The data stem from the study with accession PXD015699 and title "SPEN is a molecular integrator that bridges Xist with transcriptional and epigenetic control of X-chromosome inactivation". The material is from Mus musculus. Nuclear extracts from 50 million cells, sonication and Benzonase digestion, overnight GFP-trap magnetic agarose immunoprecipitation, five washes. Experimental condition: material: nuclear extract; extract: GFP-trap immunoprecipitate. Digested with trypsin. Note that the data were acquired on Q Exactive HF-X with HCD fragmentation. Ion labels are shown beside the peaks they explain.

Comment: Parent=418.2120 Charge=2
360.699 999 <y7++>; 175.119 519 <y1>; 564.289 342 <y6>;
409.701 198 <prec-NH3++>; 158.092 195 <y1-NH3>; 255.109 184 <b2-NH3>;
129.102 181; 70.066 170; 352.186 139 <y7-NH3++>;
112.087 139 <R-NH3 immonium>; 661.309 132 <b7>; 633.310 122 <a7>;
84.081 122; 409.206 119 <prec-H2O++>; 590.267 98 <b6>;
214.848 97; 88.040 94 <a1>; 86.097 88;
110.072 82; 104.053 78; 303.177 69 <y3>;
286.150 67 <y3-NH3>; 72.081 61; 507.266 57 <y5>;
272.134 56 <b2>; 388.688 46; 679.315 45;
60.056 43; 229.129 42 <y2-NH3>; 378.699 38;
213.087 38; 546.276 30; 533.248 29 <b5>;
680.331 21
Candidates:
- DRGGFGAR 99%
Modified residues: none | Theoretical neutral mass: 834.4096 Da | Backbone bonds with an ion: 6 of 7 | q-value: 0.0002 | Protein: Probable ATP-dependent RNA helicase DDX17 (Ddx17, Q501J6) | Location: 14-21 | Taxon: Mus musculus | Neutral mass: 834.409 Da | Residues whose order the peaks leave open: G4-F5